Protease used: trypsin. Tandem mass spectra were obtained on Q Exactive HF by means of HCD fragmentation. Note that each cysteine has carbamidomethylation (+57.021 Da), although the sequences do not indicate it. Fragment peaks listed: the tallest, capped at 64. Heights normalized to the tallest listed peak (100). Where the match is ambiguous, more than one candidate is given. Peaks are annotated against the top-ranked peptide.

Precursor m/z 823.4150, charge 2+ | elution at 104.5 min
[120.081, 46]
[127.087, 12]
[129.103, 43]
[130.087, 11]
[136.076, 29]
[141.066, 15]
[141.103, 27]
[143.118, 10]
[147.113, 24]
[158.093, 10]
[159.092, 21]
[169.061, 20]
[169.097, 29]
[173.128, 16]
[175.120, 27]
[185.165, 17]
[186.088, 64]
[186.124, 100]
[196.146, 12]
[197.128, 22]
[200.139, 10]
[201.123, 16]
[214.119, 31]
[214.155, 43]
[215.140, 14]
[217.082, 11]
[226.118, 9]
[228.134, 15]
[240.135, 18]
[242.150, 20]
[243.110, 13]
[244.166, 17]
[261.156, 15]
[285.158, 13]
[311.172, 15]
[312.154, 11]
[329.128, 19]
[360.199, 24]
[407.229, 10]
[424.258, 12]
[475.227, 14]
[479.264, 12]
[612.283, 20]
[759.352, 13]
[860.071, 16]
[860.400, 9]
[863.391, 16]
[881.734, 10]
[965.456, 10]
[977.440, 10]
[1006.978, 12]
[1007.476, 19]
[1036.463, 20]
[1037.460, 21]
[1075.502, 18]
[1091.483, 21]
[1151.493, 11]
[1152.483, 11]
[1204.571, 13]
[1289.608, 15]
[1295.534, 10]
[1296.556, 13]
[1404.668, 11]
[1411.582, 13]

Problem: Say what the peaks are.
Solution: y1+ +K at 147.113, y2+ +N at 261.156, y4+ +AF at 479.264, y8+ at 863.391, y9+ +N at 977.440, y10+ +N at 1091.483, y11+ +I at 1204.571, y13+ +SL at 1404.668, b2+ +QI at 242.150, y1-H2O+ at 129.103, y1-NH3+ at 130.087, b3-H2O+ at 311.172, b3-NH3+ at 312.154, b4-H2O+ at 424.258, a2+ at 214.155, F immonium at 120.081

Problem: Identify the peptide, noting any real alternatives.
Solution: QISLINNGPDDAFNK (confident)

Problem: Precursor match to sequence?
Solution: Theory gives m/z 823.4127; the error is then +2.9 ppm.

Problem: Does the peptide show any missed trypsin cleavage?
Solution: No.

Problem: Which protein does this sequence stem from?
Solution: mitogen-activated protein kinase kinase (sek-3, Q8MPS3, Caenorhabditis elegans), residues 141 to 155.